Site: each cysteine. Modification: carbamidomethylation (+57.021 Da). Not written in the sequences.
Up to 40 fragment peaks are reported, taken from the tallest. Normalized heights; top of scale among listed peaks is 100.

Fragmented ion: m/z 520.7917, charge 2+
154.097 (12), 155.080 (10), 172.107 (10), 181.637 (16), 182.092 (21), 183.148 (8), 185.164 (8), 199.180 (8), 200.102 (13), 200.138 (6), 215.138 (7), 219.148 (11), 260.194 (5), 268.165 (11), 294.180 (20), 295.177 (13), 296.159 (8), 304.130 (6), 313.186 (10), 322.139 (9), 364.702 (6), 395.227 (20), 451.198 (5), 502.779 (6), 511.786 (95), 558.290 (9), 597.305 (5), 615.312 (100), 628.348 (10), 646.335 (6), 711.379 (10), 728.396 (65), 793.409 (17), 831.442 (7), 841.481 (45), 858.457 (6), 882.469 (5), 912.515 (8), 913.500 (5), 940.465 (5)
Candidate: QAIIGYTFK - almost certain
Modifications: none; Formula: C50H77N11O13; Cleavages seen: 7 of 8; Source protein: V-type proton ATPase subunit H (VMA13, P41807); Protein positions: 470-478; Species: Saccharomyces cerevisiae; Measured neutral mass: 1039.569 Da; Cleavage: one end was not made by the enzyme; Order taken from the database: F8-K9
Marked peaks:
y5: 615.31
parent-H2O++: 511.79
y6: 728.40
y7: 841.48
b2-H2O: 182.09
y2: 294.18
y3: 395.23
b3-H2O: 295.18
b2: 200.10
a2: 172.11
b6-H2O: 628.35
b3: 313.19
y4: 558.29
GYT internal: 322.14
b3-NH3: 296.16
y8: 912.52
GYT-H2O internal: 304.13
y6++: 364.70
y5-H2O: 597.31

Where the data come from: organism=Saccharomyces cerevisiae. The sample: strain: BY4741; material: isolated vacuoles; genotype: vps35 deletion; time: stationary phase. The protease used was trypsin. Instrument used: Orbitrap Eclipse. Fragmentation used: HCD.